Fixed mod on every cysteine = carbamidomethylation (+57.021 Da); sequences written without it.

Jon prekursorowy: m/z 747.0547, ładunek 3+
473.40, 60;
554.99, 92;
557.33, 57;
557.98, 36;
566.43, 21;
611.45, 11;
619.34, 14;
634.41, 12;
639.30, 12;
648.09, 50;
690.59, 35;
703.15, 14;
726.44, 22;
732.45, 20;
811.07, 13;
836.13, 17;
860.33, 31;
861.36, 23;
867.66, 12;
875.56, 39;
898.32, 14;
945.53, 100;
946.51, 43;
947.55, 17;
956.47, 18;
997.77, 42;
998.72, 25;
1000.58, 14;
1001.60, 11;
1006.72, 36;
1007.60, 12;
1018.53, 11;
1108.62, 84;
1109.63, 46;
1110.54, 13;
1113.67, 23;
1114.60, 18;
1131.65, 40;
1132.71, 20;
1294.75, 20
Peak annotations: 634.41: y6, 945.53: y9, 473.40: y9++, 1108.62: y10, 554.99: y10++, 611.45: y11++, 690.59: y13++, 811.07: y15++, 867.66: y16++, 1006.72: y18++, 619.34: b5, 732.45: b6, 1018.53: b9, 1131.65: b10, 566.43: b10++, 1294.75: b11, 648.09: b11++, 860.33: b15++, 1000.58: b9-H2O, 1113.67: b10-H2O, 557.33: b10-H2O++, 946.51: y9 isotope, 1001.60: b9-H2O isotope, 1109.63: y10 isotope, 1114.60: b10-H2O isotope, 1132.71: b10 isotope
Possible sequences:
- NIDYLLQGTIYPDVIESGTK (confidence 90%)
Chemical formula: C101H159N23O34 | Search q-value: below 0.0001

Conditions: Species of origin: Eubacterium limosum. The study asks which enzymes let the human gut acetogen Eubacterium limosum demethylate proline betaine to N-methyl proline. Cells grown on defined medium with proline betaine were profiled by proteomics, and the proteomes were compared with lactate-grown cells to find the proline betaine:tetrahydrofolate methyltransferase system. enzyme=trypsin. The measurements were made on Orbitrap Fusion. MS2 resolution: low (0.5 m/z tolerance).